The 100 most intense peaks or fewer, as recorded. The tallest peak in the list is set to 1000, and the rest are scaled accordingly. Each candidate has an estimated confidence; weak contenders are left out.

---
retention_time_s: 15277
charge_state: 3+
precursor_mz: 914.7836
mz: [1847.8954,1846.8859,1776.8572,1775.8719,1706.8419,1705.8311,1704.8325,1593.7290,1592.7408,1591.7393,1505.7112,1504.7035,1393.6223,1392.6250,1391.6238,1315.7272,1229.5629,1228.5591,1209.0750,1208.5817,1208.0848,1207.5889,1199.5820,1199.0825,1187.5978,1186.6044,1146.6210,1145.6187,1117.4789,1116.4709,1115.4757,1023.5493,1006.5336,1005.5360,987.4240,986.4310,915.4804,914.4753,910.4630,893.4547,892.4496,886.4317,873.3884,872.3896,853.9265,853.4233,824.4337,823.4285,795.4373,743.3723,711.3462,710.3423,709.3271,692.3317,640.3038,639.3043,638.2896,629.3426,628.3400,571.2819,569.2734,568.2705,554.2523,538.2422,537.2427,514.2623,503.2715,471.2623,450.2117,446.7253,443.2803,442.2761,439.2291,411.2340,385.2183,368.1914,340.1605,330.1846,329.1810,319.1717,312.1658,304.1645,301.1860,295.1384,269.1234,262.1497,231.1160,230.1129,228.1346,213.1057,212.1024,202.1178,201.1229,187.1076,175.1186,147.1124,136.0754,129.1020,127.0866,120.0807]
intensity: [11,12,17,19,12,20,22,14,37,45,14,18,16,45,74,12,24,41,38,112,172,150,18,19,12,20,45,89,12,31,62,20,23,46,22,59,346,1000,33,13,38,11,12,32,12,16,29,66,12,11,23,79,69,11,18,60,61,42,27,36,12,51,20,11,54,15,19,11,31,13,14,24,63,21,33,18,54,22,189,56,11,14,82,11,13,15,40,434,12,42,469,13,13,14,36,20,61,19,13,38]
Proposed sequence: [Carbamyl]-SVVPGGGAVEAALSIYLENYATSMGSR - very high
Mods: carbamylation on the N-terminus
From protein: T-complex protein 1 subunit alpha (TCP1, P17987)
Position in protein: 407-433
Taxon: Homo sapiens
Neutral mass: 2741.329 Da
Order not shown by the fragments: S1-V2, P4-E10
Ions assigned: 175.1186 -> y1, 262.1497 -> y2, 319.1717 -> y3, 450.2117 -> y4, 537.2427 -> y5, 269.1234 -> y5(2+), 638.2896 -> y6, 709.3271 -> y7, 872.3896 -> y8, 986.4310 -> y9, 1115.4757 -> y10, 1228.5591 -> y11, 1391.6238 -> y12, 1504.7035 -> y13, 1591.7393 -> y14, 1704.8325 -> y15, 1775.8719 -> y16, 1846.8859 -> y17, 1207.5889 -> y24(2+), 230.1129 -> b2, 329.1810 -> b3, 212.1024 -> b2-H2O, 202.1178 -> a2, 301.1860 -> a3, 201.1229 -> int. LS, 228.1346 -> int. GAV, 340.1605 -> int. PGGGA, 439.2291 -> int. PGGGAV, 136.0754 -> imm Y, 213.1057 -> b2-H2O iso1, 231.1160 -> b2 iso1, 330.1846 -> b3 iso1, 538.2422 -> y5 iso1, 873.3884 -> y8 iso1, 1116.4709 -> y10 iso1, 1117.4789 -> y10 iso2, 1208.0848 -> y24(2+) iso1, 1208.5817 -> y24(2+) iso2, 1209.0750 -> y24(2+) iso3, 1229.5629 -> y11 iso1, 1392.6250 -> y12 iso1, 1393.6223 -> y12 iso2, 1505.7112 -> y13 iso1, 1592.7408 -> y14 iso1, 1705.8311 -> y15 iso1, 1706.8419 -> y15 iso2, 1847.8954 -> y17 iso1

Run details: The sample under study is from Homo sapiens. Sample details: material: cell line; strain: 59M. Protease: trypsin. Fragmentation by HCD.